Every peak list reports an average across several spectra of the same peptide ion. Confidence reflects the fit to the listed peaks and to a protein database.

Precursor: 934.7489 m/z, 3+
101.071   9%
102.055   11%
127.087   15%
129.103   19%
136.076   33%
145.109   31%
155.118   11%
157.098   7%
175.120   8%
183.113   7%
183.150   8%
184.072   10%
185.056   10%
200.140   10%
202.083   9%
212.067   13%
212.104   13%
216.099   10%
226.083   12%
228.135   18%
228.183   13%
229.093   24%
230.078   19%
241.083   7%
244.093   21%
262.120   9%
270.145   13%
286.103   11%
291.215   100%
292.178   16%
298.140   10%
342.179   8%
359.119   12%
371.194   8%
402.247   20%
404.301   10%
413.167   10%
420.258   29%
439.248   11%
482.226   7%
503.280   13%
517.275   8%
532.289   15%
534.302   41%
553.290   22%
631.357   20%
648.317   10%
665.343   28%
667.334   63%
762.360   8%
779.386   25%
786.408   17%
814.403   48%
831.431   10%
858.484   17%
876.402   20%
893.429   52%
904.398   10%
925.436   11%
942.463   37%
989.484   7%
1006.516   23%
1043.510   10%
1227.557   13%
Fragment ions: {"imm(Q)": 101.071, "imm(E)": 102.055, "cleaved tag": 145.109, "internal IN-CO": 200.140, "internal DN-CO": 202.083, "internal NE-CO": 216.099, "internal NE-H2O": 226.083, "internal IN": 228.135, "internal NN": 229.093, "internal DN": 230.078, "internal NE": 244.093, "internal FN": 262.120, "y1": 291.215, "b1": 292.178, "internal INN": 342.179, "internal DNE": 359.119, "y2-H2O": 402.247, "y2": 420.258, "b2": 439.248, "y3-NH3": 517.275, "y3": 534.302, "b3": 553.290, "y4-NH3": 648.317, "y4": 665.343, "b4": 667.334, "y5-NH3": 762.360, "y5": 779.386, "a5": 786.408, "b5": 814.403, "y6-NH3": 876.402, "y6": 893.429, "b6-NH3": 925.436, "b6": 942.463, "y7-NH3": 989.484, "y7": 1006.516, "b7": 1043.510, "b9-H3PO4": 1227.557}
Leading candidate: [iTRAQ4plex]-FFNNFQTDS[Phospho]IDNEINNMNEK[iTRAQ4plex] - 0.98
Order not fixed by the main ion series: D8-E13

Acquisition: Organism: Plasmodium falciparum. The peptide ions were fragmented by HCD.